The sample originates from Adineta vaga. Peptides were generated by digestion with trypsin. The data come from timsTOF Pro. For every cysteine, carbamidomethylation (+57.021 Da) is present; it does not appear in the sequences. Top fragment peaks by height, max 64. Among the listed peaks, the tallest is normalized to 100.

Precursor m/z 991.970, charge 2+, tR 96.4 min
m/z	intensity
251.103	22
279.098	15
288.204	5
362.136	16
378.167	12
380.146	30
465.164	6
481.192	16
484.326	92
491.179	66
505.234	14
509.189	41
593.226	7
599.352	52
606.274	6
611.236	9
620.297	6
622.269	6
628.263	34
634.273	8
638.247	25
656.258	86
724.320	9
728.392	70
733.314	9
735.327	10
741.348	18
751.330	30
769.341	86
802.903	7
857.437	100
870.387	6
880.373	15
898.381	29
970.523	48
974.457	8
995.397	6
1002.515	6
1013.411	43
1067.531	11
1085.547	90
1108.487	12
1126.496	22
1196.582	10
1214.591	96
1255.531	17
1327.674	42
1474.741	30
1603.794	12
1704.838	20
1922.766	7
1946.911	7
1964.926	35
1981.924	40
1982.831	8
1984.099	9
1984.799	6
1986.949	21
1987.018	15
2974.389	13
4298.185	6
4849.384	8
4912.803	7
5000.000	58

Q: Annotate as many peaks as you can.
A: y_2 (288.204), y_4 (484.326), y_5 (599.352), y_6 (728.392), y_7 (857.437), y_8 (970.523), y_9 (1085.547), y_10 (1214.591), y_11 (1327.674), y_12 (1474.741), y_13 (1603.794), y_14 (1704.838), b_2 (279.098), b_3 (380.146), b_4 (509.189), b_5 (656.258), b_6 (769.341), b_7 (898.381), b_8 (1013.411), b_9 (1126.496), b_10 (1255.531), y_9-H2O (1067.531), y_10-H2O (1196.582), b_3-H2O (362.136), b_4-H2O (491.179), b_5-H2O (638.247), b_6-H2O (751.330), b_7-H2O (880.373), b_8-H2O (995.397), b_9-H2O (1108.487), a_2 (251.103), a_4 (481.192), a_5 (628.263), a_6 (741.348), a_7 (870.387), internal TEF (378.167)

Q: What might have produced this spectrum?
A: DYTEFLEDLEEDPVLR
Certainty: high

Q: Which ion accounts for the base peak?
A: The ion y_7 gives the peak at m/z 857.437; it corresponds to the last 7 residues (EEDPVLR), charge 1+.